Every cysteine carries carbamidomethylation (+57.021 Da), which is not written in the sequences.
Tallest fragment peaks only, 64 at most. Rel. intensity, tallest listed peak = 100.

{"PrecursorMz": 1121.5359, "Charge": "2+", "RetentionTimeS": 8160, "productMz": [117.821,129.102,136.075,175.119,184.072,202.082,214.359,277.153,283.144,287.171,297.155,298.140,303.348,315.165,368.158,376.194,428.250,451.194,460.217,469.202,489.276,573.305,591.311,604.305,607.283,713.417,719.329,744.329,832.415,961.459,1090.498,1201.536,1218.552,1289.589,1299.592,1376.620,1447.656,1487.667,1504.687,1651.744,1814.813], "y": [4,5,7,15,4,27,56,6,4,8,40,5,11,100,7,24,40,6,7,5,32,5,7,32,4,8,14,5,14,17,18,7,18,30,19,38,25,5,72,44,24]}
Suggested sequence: NSIIYFGASAQEELDDISNR, probability 99%
Theoretical neutral mass: 2241.0550 Da; Error: +1.0 ppm; Share of listed intensity explained: 84%; Cleavages seen: 17 of 19; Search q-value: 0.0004; Neutral mass: 2241.057 Da; Residues whose order the peaks leave open: N1-S2, S18-N19
Fragment matches: {"y1": 175.119, "y3": 376.194, "y4": 489.276, "y5": 604.305, "y6": 719.329, "y7": 832.415, "y8": 961.459, "y9": 1090.498, "y10": 1218.552, "y11": 1289.589, "y12": 1376.620, "y13": 1447.656, "y14": 1504.687, "y15": 1651.744, "y16": 1814.813, "b2": 202.082, "b3": 315.165, "b4": 428.250, "b5": 591.311, "y10-NH3": 1201.536, "y14-NH3": 1487.667, "y14-NH3(2+)": 744.329, "b2-H2O": 184.072, "b3-H2O": 297.155, "b3-NH3": 298.140, "b5-H2O": 573.305, "a3": 287.171, "internal IY": 277.153, "internal YFG": 368.158, "immonium Y": 136.075}

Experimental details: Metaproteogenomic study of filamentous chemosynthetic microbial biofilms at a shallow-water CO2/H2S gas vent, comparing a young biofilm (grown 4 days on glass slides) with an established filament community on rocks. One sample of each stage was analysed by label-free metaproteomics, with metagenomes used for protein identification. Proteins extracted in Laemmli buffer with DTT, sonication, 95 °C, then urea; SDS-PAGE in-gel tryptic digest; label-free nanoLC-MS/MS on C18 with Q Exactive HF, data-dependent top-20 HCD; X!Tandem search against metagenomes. The sample: organism: microbial mat metagenome (Epsilon- and Gammaproteobacteria); material: filamentous microbial biofilm; setting: shallow-water marine gas vent, about 3 m depth; extract: total protein, Laemmli buffer and urea, in-gel trypsin digest; method: label-free nanoLC-MS/MS, C18, Q Exactive HF, data-dependent acquisition. For digestion, trypsin was used.